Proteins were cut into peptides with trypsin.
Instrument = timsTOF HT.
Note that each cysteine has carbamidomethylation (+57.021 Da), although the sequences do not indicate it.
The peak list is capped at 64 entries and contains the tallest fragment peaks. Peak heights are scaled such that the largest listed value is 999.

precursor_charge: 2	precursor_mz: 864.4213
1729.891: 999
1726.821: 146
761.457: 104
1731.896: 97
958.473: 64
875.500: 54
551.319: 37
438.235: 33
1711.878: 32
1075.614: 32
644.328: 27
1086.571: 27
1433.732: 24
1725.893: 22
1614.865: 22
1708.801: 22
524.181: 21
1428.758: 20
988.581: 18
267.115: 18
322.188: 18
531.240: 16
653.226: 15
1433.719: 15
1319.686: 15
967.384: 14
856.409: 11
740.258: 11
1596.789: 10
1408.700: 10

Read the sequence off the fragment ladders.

From precursor m/z 864.4213 and charge 2+, the neutral mass comes to 1726.828 Da.

We read the y series from the C-terminus, starting from water plus a proton (19.018):
y 438.235: +419.217 = a gap of unknown composition
y 551.319: +113.084 = L/I
y 761.457: +210.138 = perhaps L/I + P (order unknown)
y 875.500: +114.043 = N
y 988.581: +113.081 = L/I
y 1075.614: +87.033 = S
y 1319.686: +244.072 = perhaps D + E, or M(+15.99) + P (order unknown)
y 1433.732: +114.046 = N
y 1596.789: +163.057 = Y
The whole peptide (MH+) lies 131.05 above the last y ion, matching M

Starting from a proton (1.007), the b series reads from the N-terminus:
b 524.181: +523.174 = a gap of unknown composition
b 653.226: +129.045 = E
b 740.258: +87.032 = S
b 967.384: +227.126 = perhaps A + R, or L/I + N, or Q + V (order unknown)

Across the two ladders, b 524.181 to the complement of y 1319.686: 115.02 = D

So far the sequence reads MYNDESLN<gap 210.138>L<gap 419.217>, with masses in place of the unread parts. I and L are not distinguished.

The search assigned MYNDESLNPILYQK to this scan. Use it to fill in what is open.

210.138: PI, 210.137 by calculation
419.217: YQK, 419.217 by calculation
Total: 1726.824 Da calculated, 1726.828 Da from the precursor.

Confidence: near certain, 99%
Peaks accounted for:
267.115: a(2)
438.235: y(3)
524.181: b(4)
551.319: y(4)
653.226: b(5)
740.258: b(6)
761.457: y(6)
875.500: y(7)
967.384: b(8)
988.581: y(8)
1075.614: y(9)
1319.686: y(11)
1433.732: y(12)
1596.789: y(13)